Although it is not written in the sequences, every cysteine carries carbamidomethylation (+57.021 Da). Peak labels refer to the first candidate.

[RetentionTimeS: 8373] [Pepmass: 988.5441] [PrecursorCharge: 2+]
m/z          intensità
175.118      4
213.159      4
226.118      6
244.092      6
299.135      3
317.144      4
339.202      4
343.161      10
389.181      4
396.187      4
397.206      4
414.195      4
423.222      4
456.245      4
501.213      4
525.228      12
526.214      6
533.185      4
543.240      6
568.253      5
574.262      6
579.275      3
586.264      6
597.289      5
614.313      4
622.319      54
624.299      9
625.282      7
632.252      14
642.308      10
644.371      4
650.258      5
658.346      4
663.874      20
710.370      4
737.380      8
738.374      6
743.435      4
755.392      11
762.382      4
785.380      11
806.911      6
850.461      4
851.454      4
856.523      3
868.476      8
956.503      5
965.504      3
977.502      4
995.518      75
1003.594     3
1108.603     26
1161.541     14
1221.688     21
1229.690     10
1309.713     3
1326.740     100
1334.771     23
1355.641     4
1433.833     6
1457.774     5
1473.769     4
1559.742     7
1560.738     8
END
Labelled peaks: 397.206 (y3 +YSK), 622.319 (y5 +PQ), 785.380 (y6 +Y), 995.518 (y8 +PL), 1108.603 (y9 +L), 1221.688 (y10 +L), 1334.771 (y11 +I), 1433.833 (y12 +V), 414.195 (b4), 543.240 (b5 +E), 642.308 (b6 +V), 755.392 (b7 +I), 868.476 (b8 +L), 977.502 (y8-H2O), 396.187 (b4-H2O), 525.228 (b5-H2O), 526.214 (b5-NH3), 624.299 (b6-H2O), 625.282 (b6-NH3), 737.380 (b7-H2O), 850.461 (b8-H2O), 851.454 (b8-NH3), 614.313 (a6), 213.159 (int(VI)), 226.118 (int(PQ)), 244.092 (int(NE)), 343.161 (int(NEV)), 389.181 (int(YPQ)), 456.245 (int(INEV)), 762.382 (int(PLYPQY))
Candidates, best first:
1. EGINEVILLPLYPQYSK (secure, 99%)
Calculated mass: 1975.0666 Da; Matched intensity: 56%; Bond coverage: 9 of 16; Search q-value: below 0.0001; Taxon: Aquifex aeolicus; Measured neutral mass: 1975.074 Da
Likely interfering peptide: VGGGM(+15.99)TMPPEFIVQEVLR, 2+, precursor 988.50. Ions: 175.118 (y1), 644.371 (y5), 650.258 (b7), 743.435 (y6), 856.523 (y7), 1003.594 (y8), 1229.690 (y10), 1326.740 (y11), 1457.774 (y12)

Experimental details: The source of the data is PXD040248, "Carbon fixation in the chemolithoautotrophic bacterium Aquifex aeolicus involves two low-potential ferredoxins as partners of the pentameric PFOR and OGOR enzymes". Biological source: Aquifex aeolicus. The digest was prepared with trypsin. Spectra from Q Exactive, fragmentation method HCD.